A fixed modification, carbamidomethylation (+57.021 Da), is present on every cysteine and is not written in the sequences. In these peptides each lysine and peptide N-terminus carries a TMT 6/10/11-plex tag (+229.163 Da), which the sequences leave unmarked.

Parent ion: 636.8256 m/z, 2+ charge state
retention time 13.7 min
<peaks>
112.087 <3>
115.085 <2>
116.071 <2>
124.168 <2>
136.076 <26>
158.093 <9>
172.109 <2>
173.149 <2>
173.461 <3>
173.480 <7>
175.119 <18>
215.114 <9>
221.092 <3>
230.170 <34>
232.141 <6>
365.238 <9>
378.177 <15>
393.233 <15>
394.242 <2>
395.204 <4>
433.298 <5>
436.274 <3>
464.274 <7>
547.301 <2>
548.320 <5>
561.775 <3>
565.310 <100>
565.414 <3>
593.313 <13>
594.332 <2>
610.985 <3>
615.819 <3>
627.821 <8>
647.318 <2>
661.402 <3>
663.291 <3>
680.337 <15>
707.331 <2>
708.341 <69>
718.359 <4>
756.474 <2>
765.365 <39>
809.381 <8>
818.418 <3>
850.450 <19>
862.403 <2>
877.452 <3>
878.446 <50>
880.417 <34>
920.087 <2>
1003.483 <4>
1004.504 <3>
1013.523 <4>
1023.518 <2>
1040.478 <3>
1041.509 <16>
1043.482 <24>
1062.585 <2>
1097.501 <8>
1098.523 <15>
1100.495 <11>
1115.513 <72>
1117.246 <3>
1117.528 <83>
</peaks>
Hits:
* YAEDGLYGR (confident)
Molecular formula: C54[13C]4H86N13[15N]O18; Calculated mass: 1271.6349 Da; Error: +1.4 ppm; Intensity explained: 65%; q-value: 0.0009; Protein match: Choline transporter-like protein (CHLRE_01g021500v5, A0A2K3E635); Organism: Chlamydomonas reinhardtii
Explained peaks:
112.087,imm(R-NH3)
136.076,imm(Y)
158.093,y1-NH3
175.119,y1
215.114,y2-NH3
221.092,internal YG
230.170,tag ion
232.141,y2
365.238,a1
378.177,y3-NH3
393.233,b1
395.204,y3
436.274,a2
464.274,b2
565.310,y5
593.313,b3
627.821,precursor-H2O(2+)
680.337,y6
708.341,b4
765.365,b5
809.381,y7
850.450,a6
862.403,y8-H2O
878.446,b6
880.417,y8
1041.509,b7
1098.523,b8

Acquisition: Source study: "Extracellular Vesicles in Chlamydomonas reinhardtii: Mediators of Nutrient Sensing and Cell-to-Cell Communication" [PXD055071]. Sampled organism(s): Chlamydomonas reinhardtii. Experimental condition: material: extracellular vesicles from culture medium. The digest was prepared with trypsin. The measurements used Orbitrap Fusion as the mass spectrometer and HCD for fragmentation.